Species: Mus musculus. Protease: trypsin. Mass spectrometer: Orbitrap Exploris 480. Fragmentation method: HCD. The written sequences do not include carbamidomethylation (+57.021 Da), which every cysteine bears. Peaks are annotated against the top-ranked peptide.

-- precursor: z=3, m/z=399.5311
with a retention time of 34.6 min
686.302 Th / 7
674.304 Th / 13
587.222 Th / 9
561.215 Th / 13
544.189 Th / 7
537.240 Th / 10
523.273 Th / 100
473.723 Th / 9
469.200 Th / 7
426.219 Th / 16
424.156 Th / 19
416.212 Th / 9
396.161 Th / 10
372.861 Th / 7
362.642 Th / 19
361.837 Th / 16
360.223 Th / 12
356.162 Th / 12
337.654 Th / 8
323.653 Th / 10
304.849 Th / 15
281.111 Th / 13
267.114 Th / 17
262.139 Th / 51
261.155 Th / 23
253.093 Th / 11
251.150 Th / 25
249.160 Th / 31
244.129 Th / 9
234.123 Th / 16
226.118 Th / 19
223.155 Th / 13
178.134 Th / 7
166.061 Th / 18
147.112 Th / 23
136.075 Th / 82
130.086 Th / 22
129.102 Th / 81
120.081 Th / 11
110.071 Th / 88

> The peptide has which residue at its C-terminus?
K (lysine).

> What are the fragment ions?
- y1 +K, 147.112
- y2 +N, 261.155
- y3 +V, 360.223
- y7^2, 416.212
- y8^2 +D, 473.723
- y9^3 +H, 361.837
- b2 +LH, 251.150
- b5 +DGN, 537.240
- b6 +H, 674.304
- b6^2, 337.654
- y1-18, 129.102
- y1-17, 130.086
- y2-17, 244.129
- a2, 223.155
- internal HDGN, 424.156
- immonium H, 110.071
- immonium Y, 136.075

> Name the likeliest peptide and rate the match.
* LHDGNHYVNK - secure, 99%